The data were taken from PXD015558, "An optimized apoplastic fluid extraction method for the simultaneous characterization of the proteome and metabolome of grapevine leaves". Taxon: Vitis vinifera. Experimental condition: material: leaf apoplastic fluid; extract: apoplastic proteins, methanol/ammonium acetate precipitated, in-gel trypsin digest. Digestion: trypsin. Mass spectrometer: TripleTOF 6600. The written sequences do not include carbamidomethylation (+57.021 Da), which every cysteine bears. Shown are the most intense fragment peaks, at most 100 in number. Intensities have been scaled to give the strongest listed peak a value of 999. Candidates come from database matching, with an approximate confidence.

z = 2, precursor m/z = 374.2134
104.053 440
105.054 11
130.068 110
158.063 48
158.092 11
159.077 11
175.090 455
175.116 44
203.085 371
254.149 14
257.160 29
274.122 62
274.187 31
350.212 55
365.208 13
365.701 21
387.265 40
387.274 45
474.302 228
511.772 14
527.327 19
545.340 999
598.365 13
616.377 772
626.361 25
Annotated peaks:
y1+ 175.116
y2+ 274.187
y3+ 387.274
y4+ 474.302
y5+ 545.340
y6+ 616.377
b2+ 203.085
b3+ 274.122
y1-NH3+ 158.092
y2-NH3+ 257.160
y5-H2O+ 527.327
y6-H2O+ 598.365
a2+ 175.090
parent-H2O++ 365.208
parent-NH3++ 365.701
int(AS) 159.077
imm M 104.053
imm M isotope 105.054
Peptide call: MAASLVR
Confidence in the match: secure
Modifications: none
Molecular formula: C31H58N10O9S
Mass error: +1.8 ppm
Backbone bonds with an ion: 6 of 6
Measured neutral mass: 746.412 Da